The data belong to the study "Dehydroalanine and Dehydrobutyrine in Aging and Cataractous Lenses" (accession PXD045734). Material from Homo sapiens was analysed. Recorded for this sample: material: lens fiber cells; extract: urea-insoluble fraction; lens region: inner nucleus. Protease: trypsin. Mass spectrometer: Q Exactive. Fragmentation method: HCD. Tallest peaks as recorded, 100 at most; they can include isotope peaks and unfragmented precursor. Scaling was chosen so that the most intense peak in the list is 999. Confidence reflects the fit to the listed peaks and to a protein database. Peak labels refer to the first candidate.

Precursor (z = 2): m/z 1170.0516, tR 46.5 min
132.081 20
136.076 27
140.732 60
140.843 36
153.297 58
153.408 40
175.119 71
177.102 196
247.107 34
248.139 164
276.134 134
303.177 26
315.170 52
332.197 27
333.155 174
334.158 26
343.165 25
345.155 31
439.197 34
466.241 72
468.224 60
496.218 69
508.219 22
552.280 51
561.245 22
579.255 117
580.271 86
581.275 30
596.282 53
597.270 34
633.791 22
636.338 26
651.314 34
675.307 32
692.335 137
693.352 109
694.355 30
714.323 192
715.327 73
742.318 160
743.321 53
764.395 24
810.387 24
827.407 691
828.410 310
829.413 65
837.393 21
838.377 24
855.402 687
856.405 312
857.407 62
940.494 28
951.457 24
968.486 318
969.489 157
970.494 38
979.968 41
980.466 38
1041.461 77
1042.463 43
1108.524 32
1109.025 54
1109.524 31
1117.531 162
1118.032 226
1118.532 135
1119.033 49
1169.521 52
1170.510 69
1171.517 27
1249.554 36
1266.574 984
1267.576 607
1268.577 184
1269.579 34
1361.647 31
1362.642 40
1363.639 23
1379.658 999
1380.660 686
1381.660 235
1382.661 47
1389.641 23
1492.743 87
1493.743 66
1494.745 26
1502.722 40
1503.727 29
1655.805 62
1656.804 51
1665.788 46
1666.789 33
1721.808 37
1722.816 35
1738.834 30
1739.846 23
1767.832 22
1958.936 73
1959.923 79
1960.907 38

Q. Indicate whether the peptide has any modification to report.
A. No, nothing to report.

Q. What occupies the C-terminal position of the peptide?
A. Arginine [R].

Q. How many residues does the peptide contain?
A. A total of 19 residues.

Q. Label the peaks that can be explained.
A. y1 175.119, y2 303.177, y3 466.241, y5 692.335, y6 855.402, y8 1041.461, y10 1266.574, y10(2+) 633.791, y11 1379.658, y12 1492.743, y13 1655.805, b3 333.155, y5-NH3 675.307, y6-H2O 837.393, y6-NH3 838.377, y10-NH3 1249.554, y11-H2O 1361.647, y11-NH3 1362.642, int. FAG 276.134, int. FAGY 439.197, immonium Y 136.076, b3 M+1 334.158, y6 M+1 856.405, y6 M+2 857.407, y8 M+1 1042.463, y10 M+1 1267.576, y10 M+2 1268.577, y10 M+3 1269.579, y11-NH3 M+1 1363.639, y11 M+1 1380.660, y11 M+2 1381.660, y11 M+3 1382.661, y12 M+1 1493.743, y12 M+2 1494.745, y13 M+1 1656.804

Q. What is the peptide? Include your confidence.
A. NFAGYMYILPQGEYPEYQR
Assignment confidence: 95%

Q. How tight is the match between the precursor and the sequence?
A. Computed m/z 1170.0437, giving +6.7 ppm error.

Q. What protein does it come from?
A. Gamma-crystallin S (CRYGS, P22914), residues 54 to 72.

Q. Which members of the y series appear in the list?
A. y1, y2, y3, y5, y6, y8, y10, y11, y12 and y13.

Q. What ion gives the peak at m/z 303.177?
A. m/z 303.177 is labelled y2, which refers to the last 2 residues (QR), charge 1+.